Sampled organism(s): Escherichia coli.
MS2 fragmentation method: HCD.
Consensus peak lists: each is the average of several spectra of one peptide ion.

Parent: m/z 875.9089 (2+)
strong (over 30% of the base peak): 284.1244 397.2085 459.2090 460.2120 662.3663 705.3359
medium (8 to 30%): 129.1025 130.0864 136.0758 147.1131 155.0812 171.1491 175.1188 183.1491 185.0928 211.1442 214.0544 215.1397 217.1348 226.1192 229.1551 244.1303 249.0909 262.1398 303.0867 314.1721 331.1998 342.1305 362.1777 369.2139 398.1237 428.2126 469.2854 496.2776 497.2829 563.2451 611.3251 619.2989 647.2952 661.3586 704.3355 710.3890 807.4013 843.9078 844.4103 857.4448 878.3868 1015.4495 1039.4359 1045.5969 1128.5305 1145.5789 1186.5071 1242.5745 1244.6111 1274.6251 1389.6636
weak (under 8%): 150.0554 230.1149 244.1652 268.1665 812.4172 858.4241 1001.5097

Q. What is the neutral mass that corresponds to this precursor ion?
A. Multiplying (m/z − 1.00728) by 2 gives a neutral mass of 1749.803 Da.

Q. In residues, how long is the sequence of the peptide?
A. Residue count: 14.

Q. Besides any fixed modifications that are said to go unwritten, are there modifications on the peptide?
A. Yes. To report: oxidation on M2.

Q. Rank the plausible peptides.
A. TM(+15.99)LFNIHSLDWDDK, very high

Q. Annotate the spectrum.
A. 129.10 -> y1-H2O+, 130.09 -> y1-NH3+, 147.11 -> y1+, 185.09 -> b2-CH4SO+, 244.13 -> y2-H2O+, 249.09 -> b2+, 262.14 -> y2+, 362.18 -> b3+, 428.21 -> b7-H2O++, 563.25 -> y4+, 843.91 -> precursor-CH4SO++, 844.41 -> precursor-CH4SO++ M+1, 878.39 -> y7+, 1015.45 -> y8+, 1128.53 -> y9+, 1242.57 -> y10+

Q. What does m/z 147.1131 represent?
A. m/z 147.1131 is identified as y1+, representing the last residue (K), charge 1+.

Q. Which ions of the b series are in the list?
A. b2 and b3.